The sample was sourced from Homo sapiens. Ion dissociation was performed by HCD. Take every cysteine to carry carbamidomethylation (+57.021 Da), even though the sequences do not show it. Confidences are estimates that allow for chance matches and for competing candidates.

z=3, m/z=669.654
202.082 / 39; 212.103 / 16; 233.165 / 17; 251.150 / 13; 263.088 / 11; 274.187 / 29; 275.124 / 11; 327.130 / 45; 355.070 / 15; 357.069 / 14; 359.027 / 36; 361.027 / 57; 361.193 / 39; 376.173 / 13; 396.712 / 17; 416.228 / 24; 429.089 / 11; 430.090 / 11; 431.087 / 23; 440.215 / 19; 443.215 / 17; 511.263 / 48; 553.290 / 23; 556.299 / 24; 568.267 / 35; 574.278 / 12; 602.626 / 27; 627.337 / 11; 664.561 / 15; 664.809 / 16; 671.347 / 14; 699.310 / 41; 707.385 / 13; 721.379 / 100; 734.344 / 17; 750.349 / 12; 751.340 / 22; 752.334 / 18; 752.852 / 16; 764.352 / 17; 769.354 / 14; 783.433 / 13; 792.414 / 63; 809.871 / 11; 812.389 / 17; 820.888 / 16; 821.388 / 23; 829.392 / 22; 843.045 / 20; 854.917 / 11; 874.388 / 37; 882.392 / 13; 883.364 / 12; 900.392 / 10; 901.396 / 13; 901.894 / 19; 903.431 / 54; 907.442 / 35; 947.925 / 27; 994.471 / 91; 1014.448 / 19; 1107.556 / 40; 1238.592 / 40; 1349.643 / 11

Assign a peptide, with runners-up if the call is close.
NSPNDLQMLSDAPAHHLF - 99%

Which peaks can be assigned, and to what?
416.228 y(3); 553.290 y(4); 721.379 y(6); 361.193 y(6)^2+; 792.414 y(7); 396.712 y(7)^2+; 907.442 y(8); 994.471 y(9); 1107.556 y(10); 1238.592 y(11); 854.917 y(15)^2+; 903.431 y(16)^2+; 602.626 y(16)^3+; 202.082 b(2); 769.354 b(7); 900.392 b(8); 1349.643 y(12)-NH3; 751.340 b(7)-H2O; 752.334 b(7)-NH3; 882.392 b(8)-H2O; 883.364 b(8)-NH3; 212.103 int. PN; 251.150 int. HL; 275.124 int. HH; 327.130 int. PND; 440.215 int. PNDL; 443.215 int. PAHH; 556.299 int. PAHHL; 699.310 int. PNDLQM